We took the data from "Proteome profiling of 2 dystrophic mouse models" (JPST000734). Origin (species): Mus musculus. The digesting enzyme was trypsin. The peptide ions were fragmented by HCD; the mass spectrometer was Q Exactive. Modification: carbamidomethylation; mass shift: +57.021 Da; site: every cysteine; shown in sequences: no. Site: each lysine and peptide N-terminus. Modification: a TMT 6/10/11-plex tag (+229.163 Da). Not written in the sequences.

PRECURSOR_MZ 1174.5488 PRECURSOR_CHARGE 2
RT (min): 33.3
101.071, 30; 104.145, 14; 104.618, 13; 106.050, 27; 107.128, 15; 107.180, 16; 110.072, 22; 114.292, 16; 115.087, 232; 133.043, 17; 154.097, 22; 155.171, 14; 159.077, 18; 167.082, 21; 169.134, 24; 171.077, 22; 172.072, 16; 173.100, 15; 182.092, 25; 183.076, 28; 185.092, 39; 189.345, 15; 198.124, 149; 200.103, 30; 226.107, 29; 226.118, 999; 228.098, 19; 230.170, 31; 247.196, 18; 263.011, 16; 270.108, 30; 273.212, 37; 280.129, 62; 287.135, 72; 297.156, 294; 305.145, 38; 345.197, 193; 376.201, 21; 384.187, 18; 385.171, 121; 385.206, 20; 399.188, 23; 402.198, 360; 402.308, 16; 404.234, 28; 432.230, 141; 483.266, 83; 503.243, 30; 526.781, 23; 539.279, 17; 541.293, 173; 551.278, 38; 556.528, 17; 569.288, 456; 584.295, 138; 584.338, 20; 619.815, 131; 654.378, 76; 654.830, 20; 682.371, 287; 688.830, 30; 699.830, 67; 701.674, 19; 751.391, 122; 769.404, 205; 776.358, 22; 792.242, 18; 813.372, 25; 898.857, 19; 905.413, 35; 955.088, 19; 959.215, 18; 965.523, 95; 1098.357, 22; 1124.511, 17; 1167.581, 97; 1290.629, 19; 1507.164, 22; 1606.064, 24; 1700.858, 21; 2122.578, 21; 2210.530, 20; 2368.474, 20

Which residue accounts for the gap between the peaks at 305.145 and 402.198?
The match is proline (P): gap 97.053, residue mass 97.053.

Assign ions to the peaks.
101.071  imm. Q
106.050  y1+
110.072  imm. H
133.043  imm. C(cam)
159.077  y2-H2O+
167.082  int. SP-H2O
185.092  int. SP
198.124  int. PQ-CO
200.103  int. QA
226.118  int. PQ
230.170  whole tag
287.135  y3-H2O+
297.156  int. PQA
305.145  y3+
345.197  b1+
384.187  y4-H2O+
385.171  y4-NH3+
399.188  int. PVSD
402.198  y4+
404.234  a2+
432.230  b2+
503.243  y5+
541.293  a3+
551.278  b3-H2O+
569.288  b3+
619.815  b10++
654.378  a4+
682.371  b4+
699.830  b11++
751.391  b5-H2O+
769.404  b5+
813.372  b14-H2O++
965.523  b7+
1167.581  b9+

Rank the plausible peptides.
DSHISPVSDACSTGTTTPQAS (almost certain)

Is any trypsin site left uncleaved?
No.

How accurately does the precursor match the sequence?
Using the theoretical m/z of 1174.5473, one obtains an error of +1.3 ppm.

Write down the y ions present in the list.
y1, y3, y4 and y5.